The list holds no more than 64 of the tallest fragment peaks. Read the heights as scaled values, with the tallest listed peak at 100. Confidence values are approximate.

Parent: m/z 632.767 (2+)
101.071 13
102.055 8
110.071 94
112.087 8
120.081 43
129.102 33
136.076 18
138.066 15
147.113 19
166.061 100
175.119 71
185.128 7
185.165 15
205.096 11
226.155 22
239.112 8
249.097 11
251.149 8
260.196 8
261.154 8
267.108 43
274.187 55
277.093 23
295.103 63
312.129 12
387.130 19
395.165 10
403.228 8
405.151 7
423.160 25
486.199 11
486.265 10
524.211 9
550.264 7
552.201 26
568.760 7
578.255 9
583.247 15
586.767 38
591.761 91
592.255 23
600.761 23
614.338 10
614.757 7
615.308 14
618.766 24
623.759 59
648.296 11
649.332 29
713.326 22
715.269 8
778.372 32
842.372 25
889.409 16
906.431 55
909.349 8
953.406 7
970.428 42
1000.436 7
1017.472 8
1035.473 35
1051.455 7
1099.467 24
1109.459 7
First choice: [Formyl]-HEQEYM[Oxidation]EVR
Probability: 90%
Close rivals: none found
PTMs: formylation on the N-terminus and oxidation on M6 | Calculated monoisotopic mass: 1263.5190 Da | Bonds covered: 8 of 8 | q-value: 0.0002 | From protein: Transmembrane emp24 domain-containing protein 2 (Tmed2, Q9R0Q3) | Residues: 146-154 | Taxon: Mus musculus | Precursor neutral mass: 1263.519 Da
Fragment matches: 175.119 -> y1+, 274.187 -> y2+, 403.228 -> y3+, 550.264 -> y4+, 713.326 -> y5+, 842.372 -> y6+, 970.428 -> y7+, 1099.467 -> y8+, 166.061 -> b1+, 295.103 -> b2+, 423.160 -> b3+, 552.201 -> b4+, 715.269 -> b5+, 486.265 -> y4-CH4SO+, 649.332 -> y5-CH4SO+, 778.372 -> y6-CH4SO+, 906.431 -> y7-CH4SO+, 953.406 -> y7-NH3+, 1035.473 -> y8-CH4SO+, 277.093 -> b2-H2O+, 405.151 -> b3-H2O+, 138.066 -> a1+, 267.108 -> a2+, 395.165 -> a3+, 524.211 -> a4+, 623.759 -> prec-H2O++, 101.071 -> Q immonium, 102.055 -> E immonium, 110.071 -> H immonium, 112.087 -> R-NH3 immonium, 136.076 -> Y immonium

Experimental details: The origin of the sample is Mus musculus. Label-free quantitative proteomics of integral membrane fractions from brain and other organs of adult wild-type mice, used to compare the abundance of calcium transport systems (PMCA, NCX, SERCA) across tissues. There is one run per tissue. Conditions of this sample: genotype: wild type; material: spleen; extract: integral membrane fraction (carbonate-extracted); time: adult. Proteins were subjected to digestion with trypsin.